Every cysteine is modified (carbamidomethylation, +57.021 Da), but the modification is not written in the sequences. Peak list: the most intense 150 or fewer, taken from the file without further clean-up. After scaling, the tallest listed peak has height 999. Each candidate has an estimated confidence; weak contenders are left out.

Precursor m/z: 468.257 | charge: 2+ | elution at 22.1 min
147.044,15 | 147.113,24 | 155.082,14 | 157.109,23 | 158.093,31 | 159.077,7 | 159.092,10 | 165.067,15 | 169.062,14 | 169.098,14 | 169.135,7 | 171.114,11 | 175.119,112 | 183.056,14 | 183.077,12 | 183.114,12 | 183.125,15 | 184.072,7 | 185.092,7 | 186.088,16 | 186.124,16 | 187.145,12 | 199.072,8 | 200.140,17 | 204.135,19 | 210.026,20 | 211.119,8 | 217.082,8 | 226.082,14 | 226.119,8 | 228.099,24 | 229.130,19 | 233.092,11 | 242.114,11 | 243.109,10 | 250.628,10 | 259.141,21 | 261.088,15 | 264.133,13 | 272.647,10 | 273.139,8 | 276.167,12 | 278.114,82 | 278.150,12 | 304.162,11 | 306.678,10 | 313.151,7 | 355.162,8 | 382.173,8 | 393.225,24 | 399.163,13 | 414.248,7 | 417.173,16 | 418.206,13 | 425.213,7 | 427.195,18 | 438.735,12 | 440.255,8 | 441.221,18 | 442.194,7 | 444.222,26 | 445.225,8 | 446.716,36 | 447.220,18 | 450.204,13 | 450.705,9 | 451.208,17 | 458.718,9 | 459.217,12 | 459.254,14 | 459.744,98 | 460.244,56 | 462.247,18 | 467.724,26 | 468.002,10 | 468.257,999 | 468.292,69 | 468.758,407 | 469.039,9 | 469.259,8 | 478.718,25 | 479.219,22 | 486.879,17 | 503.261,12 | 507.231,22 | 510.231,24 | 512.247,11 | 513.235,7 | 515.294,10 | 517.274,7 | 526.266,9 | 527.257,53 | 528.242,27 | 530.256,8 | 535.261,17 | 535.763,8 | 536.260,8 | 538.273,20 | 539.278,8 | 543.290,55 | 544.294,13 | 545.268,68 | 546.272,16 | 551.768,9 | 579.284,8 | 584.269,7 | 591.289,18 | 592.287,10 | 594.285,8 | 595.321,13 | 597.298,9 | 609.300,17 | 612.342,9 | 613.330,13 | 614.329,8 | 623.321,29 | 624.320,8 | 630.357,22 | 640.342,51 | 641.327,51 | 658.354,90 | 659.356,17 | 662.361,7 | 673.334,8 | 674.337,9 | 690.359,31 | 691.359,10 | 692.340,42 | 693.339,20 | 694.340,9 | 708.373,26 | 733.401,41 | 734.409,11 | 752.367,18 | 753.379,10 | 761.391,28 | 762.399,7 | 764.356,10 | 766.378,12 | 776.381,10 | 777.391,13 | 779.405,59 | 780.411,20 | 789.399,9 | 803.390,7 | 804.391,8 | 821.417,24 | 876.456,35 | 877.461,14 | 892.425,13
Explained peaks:
175.119: y1 +R
393.225: y3 +FA
609.300: y5 +SE
708.373: y6 +V
779.405: y7 +A
414.248: b4
543.290: b5 +E
690.359: b6 +F
761.391: b7 +A
157.109: y1-18
158.093: y1-17
229.130: y2-17
591.289: y5-18
211.119: b2-17
526.266: b5-17
673.334: b6-17
515.294: a5
662.361: a6
733.401: a7
459.254: precursor-18^2
459.744: precursor-17^2
468.257: precursor^2
460.244: precursor-17^2 13C
468.758: precursor^2 13C
469.259: precursor^2 13C2
544.294: b5 13C
691.359: b6 13C
734.409: a7 13C
762.399: b7 13C
780.411: y7 13C
First choice: RAVSEFAR (confident, 99%)
Formula: C40H66N14O12
Calculated monoisotopic mass: 934.4985 Da
Matched intensity: 52%
Precursor neutral mass: 934.499 Da
Stretches of unproven order: none

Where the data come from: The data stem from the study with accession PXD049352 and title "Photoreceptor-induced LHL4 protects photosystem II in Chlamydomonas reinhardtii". The sample comes from Chlamydomonas reinhardtii. Proteolysis: trypsin. Data were collected on Orbitrap Exploris 480.